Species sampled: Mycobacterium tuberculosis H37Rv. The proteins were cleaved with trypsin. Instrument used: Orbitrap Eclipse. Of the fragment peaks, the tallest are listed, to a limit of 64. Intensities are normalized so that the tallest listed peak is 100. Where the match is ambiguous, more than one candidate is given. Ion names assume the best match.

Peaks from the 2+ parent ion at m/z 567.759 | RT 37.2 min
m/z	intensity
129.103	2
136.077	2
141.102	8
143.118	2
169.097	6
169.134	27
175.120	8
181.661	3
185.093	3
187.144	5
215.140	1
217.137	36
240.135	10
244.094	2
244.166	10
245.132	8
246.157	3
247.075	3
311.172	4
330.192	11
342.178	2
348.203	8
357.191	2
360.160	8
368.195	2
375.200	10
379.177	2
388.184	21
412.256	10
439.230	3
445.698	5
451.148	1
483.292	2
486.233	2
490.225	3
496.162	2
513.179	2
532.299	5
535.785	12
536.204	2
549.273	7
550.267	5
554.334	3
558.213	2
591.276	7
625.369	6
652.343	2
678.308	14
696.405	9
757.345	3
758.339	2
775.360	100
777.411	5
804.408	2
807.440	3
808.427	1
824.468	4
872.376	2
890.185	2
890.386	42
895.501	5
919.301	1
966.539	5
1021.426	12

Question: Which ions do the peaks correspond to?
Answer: 175.120 is y1 | 185.093 is internal PS | 217.137 is a2 | 245.132 is b2 | 247.075 is internal MD | 357.191 is y3-18 | 360.160 is b3 | 375.200 is y3 | 379.177 is y7-18^2 | 388.184 is y7^2 | 445.698 is y8^2 | 490.225 is y4 | 591.276 is y5 | 678.308 is y6 | 757.345 is y7-18 | 758.339 is y7-17 | 775.360 is y7 | 872.376 is y8-18 | 890.386 is y8 | 1021.426 is y9

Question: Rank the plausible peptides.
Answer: IMDPSTDAER [99%]

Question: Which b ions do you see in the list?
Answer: b2 and b3.

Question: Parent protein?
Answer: Probable transcriptional regulatory protein (Probably TetR-family) (Rv3295, P96900), residues 180 to 189.

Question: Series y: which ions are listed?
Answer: y1, y3, y4, y5, y6, y7, y8 and y9.

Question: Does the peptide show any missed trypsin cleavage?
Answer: Zero.